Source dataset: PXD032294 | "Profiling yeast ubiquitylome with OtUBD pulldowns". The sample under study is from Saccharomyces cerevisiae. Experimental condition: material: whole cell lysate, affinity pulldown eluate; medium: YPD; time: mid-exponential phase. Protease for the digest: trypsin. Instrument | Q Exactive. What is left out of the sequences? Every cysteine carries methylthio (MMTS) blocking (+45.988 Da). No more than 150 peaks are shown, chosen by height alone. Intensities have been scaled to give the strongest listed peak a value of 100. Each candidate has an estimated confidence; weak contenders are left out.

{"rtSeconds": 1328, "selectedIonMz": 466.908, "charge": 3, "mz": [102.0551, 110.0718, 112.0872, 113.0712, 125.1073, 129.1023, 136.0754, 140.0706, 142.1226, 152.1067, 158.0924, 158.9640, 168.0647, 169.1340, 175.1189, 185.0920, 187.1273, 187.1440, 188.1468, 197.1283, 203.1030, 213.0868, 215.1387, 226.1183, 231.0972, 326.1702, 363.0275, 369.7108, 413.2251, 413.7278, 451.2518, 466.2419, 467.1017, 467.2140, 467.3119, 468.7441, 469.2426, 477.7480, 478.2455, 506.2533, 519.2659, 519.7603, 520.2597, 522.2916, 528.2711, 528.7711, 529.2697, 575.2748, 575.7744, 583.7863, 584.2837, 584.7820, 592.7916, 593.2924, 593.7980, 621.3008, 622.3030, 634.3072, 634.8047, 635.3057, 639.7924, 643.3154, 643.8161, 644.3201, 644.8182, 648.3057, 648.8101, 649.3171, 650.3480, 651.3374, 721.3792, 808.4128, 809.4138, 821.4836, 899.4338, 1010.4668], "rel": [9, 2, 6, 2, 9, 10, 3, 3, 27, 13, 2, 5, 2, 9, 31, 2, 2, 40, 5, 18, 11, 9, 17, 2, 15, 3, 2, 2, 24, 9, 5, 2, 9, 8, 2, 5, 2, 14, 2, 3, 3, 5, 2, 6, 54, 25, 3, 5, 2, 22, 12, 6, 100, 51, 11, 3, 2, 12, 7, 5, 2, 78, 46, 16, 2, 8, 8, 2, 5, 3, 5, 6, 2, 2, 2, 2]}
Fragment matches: 175.1189 = y1, 369.7108 = y6^2+, 413.2251 = y7^2+, 477.7480 = y8^2+, 528.2711 = y9^2+, 592.7916 = y10^2+, 643.3154 = y11^2+, 215.1387 = b2, 158.0924 = y1-NH3, 451.2518 = y3-NH3, 522.2916 = y4-NH3, 650.3480 = y5-NH3, 721.3792 = y6-NH3, 808.4128 = y7-NH3, 468.7441 = y8-H2O^2+, 519.2659 = y9-H2O^2+, 519.7603 = y9-NH3^2+, 583.7863 = y10-H2O^2+, 634.3072 = y11-H2O^2+, 197.1283 = b2-H2O, 326.1702 = b3-H2O, 187.1440 = a2, 203.1030 = int. TE-CO, 213.0868 = int. TE-H2O, 231.0972 = int. TE, 102.0551 = Imm-E, 110.0718 = Imm-H, 112.0872 = Imm-R-NH3, 188.1468 = a2 iso1, 413.7278 = y7^2+ iso1, 469.2426 = y8-H2O^2+ iso1, 478.2455 = y8^2+ iso1, 520.2597 = y9-NH3^2+ iso1, 528.7711 = y9^2+ iso1, 529.2697 = y9^2+ iso2, 584.2837 = y10-H2O^2+ iso1, 584.7820 = y10-H2O^2+ iso2, 593.2924 = y10^2+ iso1, 593.7980 = y10^2+ iso2, 634.8047 = y11-H2O^2+ iso1, 635.3057 = y11-H2O^2+ iso2, 643.8161 = y11^2+ iso1, 644.3201 = y11^2+ iso2, 644.8182 = y11^2+ iso3, 809.4138 = y7-NH3 iso1
Proposed peptide: LTETESAQAHRR
Match probability: 99%
Other contenders: none
Modified residues: none
Chemical formula: C56H95N21O21
Species: Saccharomyces cerevisiae
Order not fixed by the main ion series: A7-R11